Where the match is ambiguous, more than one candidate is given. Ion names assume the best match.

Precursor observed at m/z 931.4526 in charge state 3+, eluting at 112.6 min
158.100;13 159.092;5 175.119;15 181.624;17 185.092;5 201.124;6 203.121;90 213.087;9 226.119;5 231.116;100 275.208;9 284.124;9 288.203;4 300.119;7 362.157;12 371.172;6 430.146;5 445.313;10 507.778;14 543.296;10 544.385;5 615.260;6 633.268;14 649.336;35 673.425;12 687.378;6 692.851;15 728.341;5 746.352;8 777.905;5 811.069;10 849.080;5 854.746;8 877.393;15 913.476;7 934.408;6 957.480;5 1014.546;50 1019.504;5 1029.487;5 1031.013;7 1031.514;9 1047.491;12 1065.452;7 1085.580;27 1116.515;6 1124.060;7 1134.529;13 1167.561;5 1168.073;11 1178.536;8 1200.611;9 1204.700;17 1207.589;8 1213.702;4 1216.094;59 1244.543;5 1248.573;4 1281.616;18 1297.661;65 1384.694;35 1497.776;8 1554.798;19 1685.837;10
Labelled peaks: 159.092 -> immonium W | 185.092 -> internal PS | 201.124 -> internal LS | 203.121 -> a2 | 213.087 -> internal PD | 231.116 -> b2 | 275.208 -> y2 | 284.124 -> internal PDA | 300.119 -> internal SPD | 362.157 -> b3 | 371.172 -> internal PSW | 445.313 -> y4 | 507.778 -> y9(2+) | 543.296 -> y10(2+) | 544.385 -> y5 | 633.268 -> internal PSWFD | 649.336 -> y12(2+) | 673.425 -> y6 | 692.851 -> y13(2+) | 746.352 -> internal PSWFDL | 777.905 -> y15(2+) | 811.069 -> y22(3+) | 854.746 -> y23(3+) | 957.480 -> y18(2+) | 1014.546 -> y9 | 1031.013 -> y19(2+) | 1031.514 -> y19(2+) isotope | 1085.580 -> y10 | 1124.060 -> y20(2+) | 1167.561 -> y21(2+) | 1200.611 -> y11 | 1207.589 -> y22-17(2+) | 1216.094 -> y22(2+) | 1281.616 -> y23(2+) | 1297.661 -> y12 | 1384.694 -> y13 | 1497.776 -> y14 | 1554.798 -> y15 | 1685.837 -> y16
Top candidate: MVMPSWFDLMGLSPDAPEDEVGIKK (confident, 99%)
PTMs: none
Elemental formula: C125H194N28O38S3
Monoisotopic mass: 2791.3271 Da
Mass error: +3.2 ppm
Matched intensity: 78%
Cleavages seen: 18 of 24
Observed mass: 2791.336 Da
Order not fixed by the main ion series: M1-V2, D8-L9, P17-D19, G22-I23

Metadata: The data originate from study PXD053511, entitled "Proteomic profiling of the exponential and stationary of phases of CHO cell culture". The sample comes from Cricetulus griseus. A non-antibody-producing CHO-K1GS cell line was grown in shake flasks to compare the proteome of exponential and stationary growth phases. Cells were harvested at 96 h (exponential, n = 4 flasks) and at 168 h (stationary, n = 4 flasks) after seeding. Sample conditions: strain: CHO-K1GS (non-antibody producing); material: cell pellet; medium: CD FortiCHO with 4 mM L-glutamine; treatment: cycloheximide before harvest; dose: 100 µg/ml for 5 min; time: 96 h (exponential phase). Proteins were proteolysed with trypsin. Tandem mass spectra were obtained on Orbitrap Eclipse by means of HCD fragmentation.